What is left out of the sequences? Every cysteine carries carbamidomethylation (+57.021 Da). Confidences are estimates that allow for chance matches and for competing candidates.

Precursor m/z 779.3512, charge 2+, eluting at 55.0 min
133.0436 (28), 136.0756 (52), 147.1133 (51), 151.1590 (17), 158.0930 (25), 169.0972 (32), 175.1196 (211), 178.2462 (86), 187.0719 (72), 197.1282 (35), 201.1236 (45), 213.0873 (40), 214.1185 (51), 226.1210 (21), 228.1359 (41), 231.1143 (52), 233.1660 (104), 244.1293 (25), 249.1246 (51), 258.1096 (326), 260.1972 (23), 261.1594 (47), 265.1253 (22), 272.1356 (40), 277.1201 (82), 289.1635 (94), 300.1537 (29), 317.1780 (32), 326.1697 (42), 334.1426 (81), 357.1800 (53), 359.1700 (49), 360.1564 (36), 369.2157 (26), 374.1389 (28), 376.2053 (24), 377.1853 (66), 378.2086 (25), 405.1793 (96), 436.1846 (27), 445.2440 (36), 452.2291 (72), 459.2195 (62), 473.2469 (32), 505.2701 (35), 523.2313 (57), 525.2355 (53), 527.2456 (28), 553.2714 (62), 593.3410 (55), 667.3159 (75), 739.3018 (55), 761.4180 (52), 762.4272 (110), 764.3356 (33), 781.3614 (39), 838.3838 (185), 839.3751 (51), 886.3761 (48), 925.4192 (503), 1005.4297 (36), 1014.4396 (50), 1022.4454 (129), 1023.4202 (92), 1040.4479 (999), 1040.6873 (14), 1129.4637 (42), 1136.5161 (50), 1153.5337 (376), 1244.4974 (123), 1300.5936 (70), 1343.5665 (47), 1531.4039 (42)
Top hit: AGEFIDSGNNTYGGR (0.99)
Modified residues: none
Share of listed intensity explained: 68%
Cleavages seen: 11 of 14
Assignments: 1040.45 (y10), 925.42 (y9), 1153.53 (y11), 258.11 (b3), 175.12 (y1), 838.38 (y8), 1022.45 (y10-H2O), 233.17 (internal-FI-CO), 405.18 (b4), 289.16 (y3), 1023.42 (y10-NH3), 277.12 (internal-EF), 334.14 (internal-GEF), 667.32 (y6), 452.23 (y4), 187.07 (internal-GE), 1300.59 (y12), 377.19 (a4), 553.27 (y5), 136.08 (immonium Y), 249.12 (internal-EF-CO), 1136.52 (y11-NH3), 261.16 (internal-FI), 272.14 (y3-NH3), 781.36 (y7), 1005.43 (b10), 764.34 (y7-NH3), 436.18 (internal-NTYG), 158.09 (y1-NH3)

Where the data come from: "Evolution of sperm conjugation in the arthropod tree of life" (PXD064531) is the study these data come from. Cleavage enzyme: trypsin. The spectra were recorded on Orbitrap Fusion Lumos.